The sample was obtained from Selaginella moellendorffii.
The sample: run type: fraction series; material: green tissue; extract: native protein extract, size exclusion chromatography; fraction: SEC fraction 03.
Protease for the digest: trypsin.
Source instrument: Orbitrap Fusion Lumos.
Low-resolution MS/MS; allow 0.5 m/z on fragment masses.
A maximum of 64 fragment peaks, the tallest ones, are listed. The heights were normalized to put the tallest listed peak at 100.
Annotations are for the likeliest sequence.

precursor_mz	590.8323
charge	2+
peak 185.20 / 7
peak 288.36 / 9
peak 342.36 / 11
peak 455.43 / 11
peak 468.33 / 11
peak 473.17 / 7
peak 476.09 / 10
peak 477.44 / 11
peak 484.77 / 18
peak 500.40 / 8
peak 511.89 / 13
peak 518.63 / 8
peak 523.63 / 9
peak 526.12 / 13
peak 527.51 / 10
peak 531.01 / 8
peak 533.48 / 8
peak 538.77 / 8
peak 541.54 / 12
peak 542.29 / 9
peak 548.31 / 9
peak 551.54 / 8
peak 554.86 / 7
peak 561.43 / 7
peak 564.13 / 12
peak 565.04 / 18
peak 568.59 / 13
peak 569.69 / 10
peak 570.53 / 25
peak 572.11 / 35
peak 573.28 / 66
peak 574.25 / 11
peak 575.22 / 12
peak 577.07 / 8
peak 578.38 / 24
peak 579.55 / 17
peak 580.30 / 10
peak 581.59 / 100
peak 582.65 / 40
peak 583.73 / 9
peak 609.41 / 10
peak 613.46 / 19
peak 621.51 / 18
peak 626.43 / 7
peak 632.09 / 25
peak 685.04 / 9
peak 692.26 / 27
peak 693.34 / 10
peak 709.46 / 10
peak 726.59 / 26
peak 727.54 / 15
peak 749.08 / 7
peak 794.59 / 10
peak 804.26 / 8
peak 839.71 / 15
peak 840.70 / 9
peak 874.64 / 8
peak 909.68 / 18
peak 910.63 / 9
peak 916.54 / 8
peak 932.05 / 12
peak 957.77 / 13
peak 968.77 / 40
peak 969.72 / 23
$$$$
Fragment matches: 581.59 (precursor-H2O^2), 968.77 (y8), 726.59 (y6), 969.72 (y8 isotope), 613.46 (y5), 621.51 (b6-H2O), 839.71 (y7), 727.54 (y6 isotope), 568.59 (b5), 541.54 (y9^2), 455.43 (b4), 342.36 (b3), 840.70 (y7 isotope), 185.20 (a2)
Proposed peptide: VIEILAEEHK
Estimated probability: 0.99
Lower-ranked matches: none
Mods: none
Formula: C53H89N13O17
Precursor mass error: +0.1 ppm
Explained intensity: 32%
Cleavages seen: 5 of 9
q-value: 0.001
Measured neutral mass: 1179.650 Da